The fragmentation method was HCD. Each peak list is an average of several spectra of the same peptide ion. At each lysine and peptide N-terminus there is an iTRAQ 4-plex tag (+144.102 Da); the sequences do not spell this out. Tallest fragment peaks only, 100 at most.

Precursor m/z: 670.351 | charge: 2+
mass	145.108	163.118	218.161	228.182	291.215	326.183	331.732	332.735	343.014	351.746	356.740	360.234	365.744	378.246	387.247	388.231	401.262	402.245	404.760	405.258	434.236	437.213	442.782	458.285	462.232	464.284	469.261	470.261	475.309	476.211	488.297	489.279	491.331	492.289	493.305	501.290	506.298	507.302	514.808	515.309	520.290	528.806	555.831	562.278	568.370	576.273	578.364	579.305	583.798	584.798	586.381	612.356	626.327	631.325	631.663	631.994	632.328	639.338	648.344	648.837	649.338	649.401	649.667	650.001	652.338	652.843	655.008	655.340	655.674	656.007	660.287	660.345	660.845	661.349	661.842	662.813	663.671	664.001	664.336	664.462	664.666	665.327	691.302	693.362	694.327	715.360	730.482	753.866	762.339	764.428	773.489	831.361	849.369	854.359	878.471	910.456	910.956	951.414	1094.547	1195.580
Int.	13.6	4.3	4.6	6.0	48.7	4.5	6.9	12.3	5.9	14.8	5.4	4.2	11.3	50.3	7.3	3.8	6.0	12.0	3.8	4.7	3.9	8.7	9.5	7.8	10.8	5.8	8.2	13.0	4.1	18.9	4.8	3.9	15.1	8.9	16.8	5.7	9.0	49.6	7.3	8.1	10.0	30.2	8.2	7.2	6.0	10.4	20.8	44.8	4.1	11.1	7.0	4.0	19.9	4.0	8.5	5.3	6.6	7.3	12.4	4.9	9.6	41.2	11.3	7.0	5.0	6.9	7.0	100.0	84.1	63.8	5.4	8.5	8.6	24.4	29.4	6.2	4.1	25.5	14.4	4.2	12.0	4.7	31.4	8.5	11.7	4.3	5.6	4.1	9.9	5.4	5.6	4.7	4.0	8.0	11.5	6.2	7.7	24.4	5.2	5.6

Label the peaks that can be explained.
291.215,y1
378.246,y2
491.331,y3
578.364,y4
649.401,y5
764.428,y6
878.471,y7
1094.547,y9
462.232,b3
576.273,b4
691.302,b5
762.339,b6
849.369,b7
360.234,y2-18
831.361,b7-18
218.161,a1
434.236,a3
661.349,precursor-18(2+)
661.842,precursor-17(2+)
145.108,cleaved tag

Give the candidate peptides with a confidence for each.
TSENDASLSK (very high)